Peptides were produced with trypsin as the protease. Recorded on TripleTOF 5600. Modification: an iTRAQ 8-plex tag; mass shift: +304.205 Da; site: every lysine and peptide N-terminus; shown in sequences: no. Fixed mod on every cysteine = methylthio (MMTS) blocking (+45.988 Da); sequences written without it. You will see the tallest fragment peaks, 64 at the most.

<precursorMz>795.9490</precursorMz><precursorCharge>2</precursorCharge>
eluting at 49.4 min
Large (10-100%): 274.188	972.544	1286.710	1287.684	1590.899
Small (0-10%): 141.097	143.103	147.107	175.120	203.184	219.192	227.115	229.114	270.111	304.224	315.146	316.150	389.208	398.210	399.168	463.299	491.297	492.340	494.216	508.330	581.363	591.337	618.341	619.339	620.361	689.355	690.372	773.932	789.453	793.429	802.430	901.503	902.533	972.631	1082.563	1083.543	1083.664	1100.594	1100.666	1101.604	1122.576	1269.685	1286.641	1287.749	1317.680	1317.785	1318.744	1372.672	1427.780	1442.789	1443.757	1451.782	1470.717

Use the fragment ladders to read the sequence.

The 2+ precursor ion, m/z 795.9490, has neutral mass 1589.883 Da.

The y ions, taken from the C-terminus, build up from water plus a proton (19.018):
y1 175.120: +156.102 = R
y2 274.188: +99.068 = V
y3 389.208: +115.020 = D
y(n) 689.355: +300.147 = a gap, left open
y(n) 802.430: +113.075 = L/I
y(n) 901.503: +99.073 = V
y(n) 972.544: +71.041 = A
y(n) 1100.594: +128.050 = Q
Subtract the last y ion from the whole peptide (MH+): 490.30 = W with the terminal +304.21

Beginning at a proton (1.007), read the b ions from the N-terminus:
b1 491.297: +490.290 = W with the terminal +304.21
b2 619.339: +128.042 = Q
b3 690.372: +71.033 = A
b4 789.453: +99.081 = V
b5 902.533: +113.080 = L/I

Sequence with mass gaps: WQAVL[300.147]DVR. Read L as L or I.

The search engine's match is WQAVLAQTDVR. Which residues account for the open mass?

AQT weighs 300.143, for the gap of 300.147.
Whole peptide: calculated 1589.883 Da, measured 1589.883.

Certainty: firm, 99%
Fragment assignments: y1 = 175.12 | y2 = 274.19 | int TDV = 316.15 | y3 = 389.21 | a1 = 463.30 | b1 = 491.30 | b2 = 619.34 | y6 = 689.36 | b3 = 690.37 | b4 = 789.45 | y7 = 802.43 | y8 = 901.50 | b5 = 902.53 | y9 = 972.54 | y10 = 1100.59 | b9 = 1317.68